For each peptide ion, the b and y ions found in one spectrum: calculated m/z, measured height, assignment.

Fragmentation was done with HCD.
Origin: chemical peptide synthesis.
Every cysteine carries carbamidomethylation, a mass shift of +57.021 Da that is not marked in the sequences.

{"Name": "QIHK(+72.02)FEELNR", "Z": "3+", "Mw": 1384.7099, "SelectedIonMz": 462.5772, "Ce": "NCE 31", "peaks": {"145.085": [1, "y2²⁺"],"175.119": [32, "y1"],"190.108": [1, "b3²⁺"],"201.627": [4, "y3²⁺"],"242.150": [2, "b2"],"289.162": [50, "y2"],"290.166": [8, "b4²⁺"],"363.700": [2, "b5²⁺"],"379.209": [29, "b3"],"402.246": [87, "y3"],"404.203": [3, "y6²⁺"],"428.222": [3, "b6²⁺"],"492.743": [1, "b7²⁺"],"504.261": [3, "y7²⁺"],"531.289": [100, "y4"],"572.791": [12, "y8²⁺"],"579.325": [6, "b4"],"629.333": [3, "y9²⁺"],"660.331": [55, "y5"],"726.393": [4, "b5"],"807.400": [27, "y6"],"855.436": [2, "b6"],"1007.516": [5, "y7"],"1144.575": [1, "y8"]}}

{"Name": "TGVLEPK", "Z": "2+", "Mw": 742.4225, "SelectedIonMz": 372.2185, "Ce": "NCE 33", "peaks": {"147.113": [15, "y1"],"159.076": [3, "b2"],"244.166": [100, "y2"],"258.145": [2, "b3"],"373.208": [2, "y3"]}}

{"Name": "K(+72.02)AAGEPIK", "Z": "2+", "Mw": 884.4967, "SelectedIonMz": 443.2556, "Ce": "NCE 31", "peaks": {"147.113": [59, "y1"],"260.197": [7, "y2"],"265.134": [1, "b5²⁺"],"272.160": [42, "b2"],"313.661": [3, "b6²⁺"],"343.198": [24, "b3"],"357.250": [52, "y3"],"400.219": [11, "b4"],"486.292": [2, "y4"],"529.262": [26, "b5"],"543.314": [21, "y5"],"614.351": [100, "y6"],"626.314": [7, "b6"],"685.388": [64, "y7"],"739.398": [4, "b7"]}}

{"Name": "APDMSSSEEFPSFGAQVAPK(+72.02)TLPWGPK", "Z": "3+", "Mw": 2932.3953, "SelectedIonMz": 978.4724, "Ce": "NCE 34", "peaks": {"147.113": [11, "y1"],"169.097": [8, "b2"],"244.166": [15, "y2"],"284.124": [9, "b3"],"301.187": [23, "y3"],"415.165": [5, "b4"],"487.266": [9, "y4"],"548.313": [52, "y9²⁺"],"583.832": [12, "y10²⁺"],"584.319": [95, "y5"],"697.396": [9, "y12²⁺"],"697.403": [9, "y6"],"798.451": [29, "y7"],"805.303": [7, "b8"],"934.346": [22, "b9"],"998.567": [14, "y8"],"1081.414": [34, "b10"],"1095.620": [100, "y9"],"1166.657": [48, "y10"],"1265.499": [9, "b12"],"1265.725": [11, "y11"]}}